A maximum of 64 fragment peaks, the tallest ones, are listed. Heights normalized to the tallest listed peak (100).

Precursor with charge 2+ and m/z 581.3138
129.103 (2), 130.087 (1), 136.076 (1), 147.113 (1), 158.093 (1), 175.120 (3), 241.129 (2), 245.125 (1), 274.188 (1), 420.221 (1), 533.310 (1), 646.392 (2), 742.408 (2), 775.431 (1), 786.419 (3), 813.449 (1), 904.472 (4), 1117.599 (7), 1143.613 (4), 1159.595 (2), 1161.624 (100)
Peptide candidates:
1) TREELIASSR 90%
Chemical formula: C47H84N16O18
Mass error: -1.6 ppm
Share of listed intensity explained: 84%
Bond coverage: 7 of 9
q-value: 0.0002
Neutral mass: 1160.613 Da
What each peak is:
ion	m/z
y(1)-NH3	158.09
y(1)	175.12
b(2)-NH3	241.13
y(2)-NH3	245.13
y(4)	420.22
y(5)	533.31
y(6)	646.39
b(6)	742.41
y(7)	775.43
b(7)	813.45
y(8)	904.47
precursor	1161.62

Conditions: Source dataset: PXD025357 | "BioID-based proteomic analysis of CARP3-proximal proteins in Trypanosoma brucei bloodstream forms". The specimen is from Trypanosoma brucei. The sample: material: cells; time: bloodstream form. Protein digestion was performed with trypsin. Instrument | Q Exactive. Where isotope peaks gave a fragment's charge, it was converted to its singly charged m/z.